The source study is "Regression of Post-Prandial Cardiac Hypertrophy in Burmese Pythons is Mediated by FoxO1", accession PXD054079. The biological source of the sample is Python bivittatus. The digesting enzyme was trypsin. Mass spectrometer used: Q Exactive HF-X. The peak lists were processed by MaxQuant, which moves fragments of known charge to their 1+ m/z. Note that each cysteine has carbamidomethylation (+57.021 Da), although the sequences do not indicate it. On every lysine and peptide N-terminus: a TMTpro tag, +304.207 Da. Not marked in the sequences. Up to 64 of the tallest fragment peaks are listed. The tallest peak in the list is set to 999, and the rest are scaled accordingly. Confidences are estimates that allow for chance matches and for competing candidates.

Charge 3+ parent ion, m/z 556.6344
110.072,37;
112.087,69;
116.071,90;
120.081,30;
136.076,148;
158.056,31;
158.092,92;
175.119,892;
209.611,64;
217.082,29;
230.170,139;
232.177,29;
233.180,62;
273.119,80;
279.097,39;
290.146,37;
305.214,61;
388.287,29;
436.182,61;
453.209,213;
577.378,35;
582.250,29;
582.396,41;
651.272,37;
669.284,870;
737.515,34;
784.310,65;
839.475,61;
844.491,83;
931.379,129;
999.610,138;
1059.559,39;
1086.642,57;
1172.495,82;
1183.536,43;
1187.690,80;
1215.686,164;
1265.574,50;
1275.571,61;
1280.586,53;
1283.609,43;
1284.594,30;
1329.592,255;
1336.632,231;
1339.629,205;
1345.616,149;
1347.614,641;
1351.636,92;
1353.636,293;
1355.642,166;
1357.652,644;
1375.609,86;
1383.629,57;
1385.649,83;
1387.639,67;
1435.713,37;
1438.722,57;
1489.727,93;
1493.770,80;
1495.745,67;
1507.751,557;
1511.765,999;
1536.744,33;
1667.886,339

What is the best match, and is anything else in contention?
KFDSEYDR (prob. 0.99)

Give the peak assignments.
175.119 -> y1, 290.146 -> y2, 453.209 -> y3, 582.250 -> y4, 669.284 -> y5, 784.310 -> y6, 931.379 -> y7, 737.515 -> b1, 999.610 -> b3, 1086.642 -> b4, 1215.686 -> b5, 1493.770 -> b7, 158.092 -> y1-NH3, 273.119 -> y2-NH3, 436.182 -> y3-NH3, 651.272 -> y5-H2O, 1187.690 -> a5, 1667.886 -> precursor, 112.087 -> Imm-R-NH3, 120.081 -> Imm-F, 136.076 -> Imm-Y, 305.214 -> tag ion

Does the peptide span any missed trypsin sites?
missed=1; after K1.

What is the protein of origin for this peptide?
Matrin-3 (MATR3, A0A9F2QXG2), residues 244 to 251.